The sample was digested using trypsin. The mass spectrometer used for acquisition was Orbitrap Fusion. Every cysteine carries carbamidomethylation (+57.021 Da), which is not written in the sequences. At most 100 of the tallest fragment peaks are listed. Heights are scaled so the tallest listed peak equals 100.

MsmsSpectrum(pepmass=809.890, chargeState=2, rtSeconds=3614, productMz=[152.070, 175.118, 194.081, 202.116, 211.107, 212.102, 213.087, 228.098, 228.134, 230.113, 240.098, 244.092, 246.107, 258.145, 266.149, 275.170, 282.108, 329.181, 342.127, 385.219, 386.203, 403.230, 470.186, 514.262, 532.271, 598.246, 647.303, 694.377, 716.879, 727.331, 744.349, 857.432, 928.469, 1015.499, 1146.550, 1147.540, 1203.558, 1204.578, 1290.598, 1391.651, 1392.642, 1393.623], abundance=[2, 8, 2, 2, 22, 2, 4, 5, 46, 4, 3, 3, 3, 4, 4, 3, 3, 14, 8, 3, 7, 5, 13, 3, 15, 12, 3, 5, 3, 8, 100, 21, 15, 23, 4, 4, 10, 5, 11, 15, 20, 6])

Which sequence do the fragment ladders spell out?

The precursor appears at m/z 809.890 with charge 2+; its neutral mass is 1617.765 Da.

Stepping through the y ions from the C-terminus, beginning from water plus a proton (19.018):
y2 275.170: +256.152 = a gap that fits K + Q (order open)
y3 403.230: +128.060 = Q
y4 532.271: +129.041 = E
y5 647.303: +115.032 = D
y6 744.349: +97.046 = P
y7 857.432: +113.083 = L/I
y8 928.469: +71.037 = A
y9 1015.499: +87.030 = S
y10 1146.550: +131.051 = M
y11 1203.558: +57.008 = G
y12 1290.598: +87.040 = S
y13 1391.651: +101.053 = T
From the last y ion to the intact peptide (MH+): 227.12 = a gap that fits A + R, or L/I + N, or Q + V (order open)

For the b series, read from the N-terminus and start from a proton (1.007):
b2 228.134: +227.127 = a gap that fits A + R, or L/I + N, or Q + V (order open)
b3 329.181: +101.047 = T

Together the steps give [gap 227.127]TSGMSALPDEQ[gap 256.152], with each open stretch written as its mass. Read L as L or I.

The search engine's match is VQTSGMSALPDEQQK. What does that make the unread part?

VQ accounts for the 227.127 gap (calc. 227.127).
QK accounts for the 256.152 gap (calc. 256.154).
Total: 1617.767 Da calculated, 1617.765 Da from the precursor.

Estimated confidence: high, 99%
Fragment annotation: 275.170 -> y2 +QK | 403.230 -> y3 +Q | 532.271 -> y4 +E | 647.303 -> y5 +D | 744.349 -> y6 +P | 857.432 -> y7 +L | 928.469 -> y8 +A | 1015.499 -> y9 +S | 1146.550 -> y10 +M | 1203.558 -> y11 +G | 1290.598 -> y12 +S | 1391.651 -> y13 +T | 228.134 -> b2 +VQ | 329.181 -> b3 +T | 258.145 -> y2-NH3 | 385.219 -> y3-H2O | 386.203 -> y3-NH3 | 514.262 -> y4-H2O | 727.331 -> y6-NH3 | 211.107 -> b2-NH3 | 202.116 -> QT-CO internal | 212.102 -> QT-H2O internal | 213.087 -> PD internal | 228.098 -> TSG-H2O internal | 230.113 -> QT internal | 246.107 -> TSG internal | 342.127 -> PDE internal | 470.186 -> PDEQ internal | 598.246 -> PDEQQ internal